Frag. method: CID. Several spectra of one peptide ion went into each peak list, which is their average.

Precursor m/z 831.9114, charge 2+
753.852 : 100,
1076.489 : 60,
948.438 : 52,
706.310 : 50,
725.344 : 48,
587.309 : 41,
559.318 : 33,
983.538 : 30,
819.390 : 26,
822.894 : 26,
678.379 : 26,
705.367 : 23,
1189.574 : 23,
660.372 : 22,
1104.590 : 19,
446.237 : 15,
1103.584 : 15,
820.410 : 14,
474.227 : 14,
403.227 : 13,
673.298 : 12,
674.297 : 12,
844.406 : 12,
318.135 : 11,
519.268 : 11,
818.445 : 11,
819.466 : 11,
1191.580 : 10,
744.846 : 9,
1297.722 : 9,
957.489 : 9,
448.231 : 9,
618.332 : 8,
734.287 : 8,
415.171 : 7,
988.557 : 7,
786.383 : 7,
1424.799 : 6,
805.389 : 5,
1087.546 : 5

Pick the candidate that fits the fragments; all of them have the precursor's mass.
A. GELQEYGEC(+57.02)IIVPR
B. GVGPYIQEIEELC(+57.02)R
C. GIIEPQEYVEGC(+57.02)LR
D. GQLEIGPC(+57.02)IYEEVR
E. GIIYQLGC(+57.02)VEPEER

Answer: B
Compare the matched b and y ions: 1 for A, 12 for B, 1 for C, 2 for D and 0 for E.

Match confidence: confident, 99%
Annotated peaks: 753.85 = y12^2, 1076.49 = y8, 948.44 = y7, 706.31 = y5, 725.34 = y11^2, 587.31 = b6, 559.32 = a6, 819.39 = y6, 822.89 = parent-H2O^2, 1189.57 = y9, 446.24 = a5, 474.23 = b5, 844.41 = b8, 318.14 = int. GPY, 744.85 = y12-H2O^2, 957.49 = b9, 448.23 = y3